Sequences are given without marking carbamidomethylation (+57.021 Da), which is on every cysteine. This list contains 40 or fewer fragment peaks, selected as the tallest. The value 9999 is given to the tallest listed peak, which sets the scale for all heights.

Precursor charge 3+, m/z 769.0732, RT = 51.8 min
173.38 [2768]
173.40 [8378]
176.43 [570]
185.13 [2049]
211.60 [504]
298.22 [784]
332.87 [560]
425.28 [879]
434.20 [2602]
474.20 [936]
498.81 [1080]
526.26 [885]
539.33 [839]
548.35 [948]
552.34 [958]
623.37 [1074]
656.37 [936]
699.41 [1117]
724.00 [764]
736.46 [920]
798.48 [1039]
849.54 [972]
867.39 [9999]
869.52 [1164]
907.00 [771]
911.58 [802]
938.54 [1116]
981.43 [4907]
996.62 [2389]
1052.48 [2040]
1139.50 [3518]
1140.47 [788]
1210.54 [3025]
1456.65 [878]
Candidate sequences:
- IALPLDILFVASANPEDYTSR (99%)
Modified residues: none | Formula: C105H165N25O33 | Explained intensity: 59% | Bonds covered: 12 of 20 | Protein match: Magnesium-chelatase 38 kDa subunit (bchI1, A0A0D8FSZ9) | Measured neutral mass: 2304.198 Da
Identified fragments: 526.26 = y4, 867.39 = y7, 434.20 = y7 2+, 981.43 = y8, 1052.48 = y9, 1139.50 = y10, 1210.54 = y11, 185.13 = b2, 298.22 = b3, 623.37 = b6, 736.46 = b7, 849.54 = b8, 996.62 = b9, 552.34 = internal PLDIL, 699.41 = internal PLDILF

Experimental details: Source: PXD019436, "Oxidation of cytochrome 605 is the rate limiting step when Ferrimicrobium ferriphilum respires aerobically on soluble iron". The sample was taken from Ferrimicrobium acidiphilum DSM 19497. The study asks which respiratory proteins let the acidophilic actinobacterium Ferrimicrobium acidiphilum oxidise extracellular ferrous iron, combining in situ absorbance kinetics on intact cells with genomic and proteomic analysis. For the proteome, a single cell pellet was digested and fractionated offline into 12 fractions, each analysed by LC-MS/MS. Sample details: run type: fraction series; strain: DSM 19497; material: cells; fraction: basic reverse phase fraction 06. Peptides were generated by digestion with trypsin. The instrument in this experiment was Orbitrap Fusion; ions were fragmented by HCD.